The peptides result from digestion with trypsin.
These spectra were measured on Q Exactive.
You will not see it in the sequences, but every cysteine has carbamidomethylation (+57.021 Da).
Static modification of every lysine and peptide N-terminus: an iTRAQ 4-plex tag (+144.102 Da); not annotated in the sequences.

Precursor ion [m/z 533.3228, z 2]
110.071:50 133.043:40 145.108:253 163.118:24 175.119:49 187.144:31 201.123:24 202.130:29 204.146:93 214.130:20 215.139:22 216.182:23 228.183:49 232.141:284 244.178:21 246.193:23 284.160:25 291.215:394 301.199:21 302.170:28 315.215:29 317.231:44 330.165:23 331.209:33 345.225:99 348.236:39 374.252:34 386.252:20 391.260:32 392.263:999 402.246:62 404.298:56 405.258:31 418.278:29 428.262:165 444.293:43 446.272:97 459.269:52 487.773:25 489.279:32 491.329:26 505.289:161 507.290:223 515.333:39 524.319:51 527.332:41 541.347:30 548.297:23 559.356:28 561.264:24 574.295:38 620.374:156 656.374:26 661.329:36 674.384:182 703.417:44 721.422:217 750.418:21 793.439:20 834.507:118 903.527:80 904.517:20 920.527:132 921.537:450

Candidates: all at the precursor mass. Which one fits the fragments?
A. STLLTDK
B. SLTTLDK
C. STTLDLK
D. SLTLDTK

The answer is D. The matched b and y ions number 7 for A, 7 for B, 4 for C and 11 for D.

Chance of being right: 0.99
Fragment ions:
145.108: cleaved tag
187.144: internal-LT-CO
204.146: a1
215.139: internal-LT
232.141: b1
291.215: y1
317.231: a2
330.165: internal-TLD
345.225: b2
374.252: y2-H2O
392.263: y2
418.278: a3
428.262: b3-H2O
446.272: b3
489.279: y3-H2O
507.290: y3
524.319: precursor-H2O++
541.347: b4-H2O
559.356: b4
620.374: y4
656.374: b5-H2O
674.384: b5
703.417: y5-H2O
721.422: y5
834.507: y6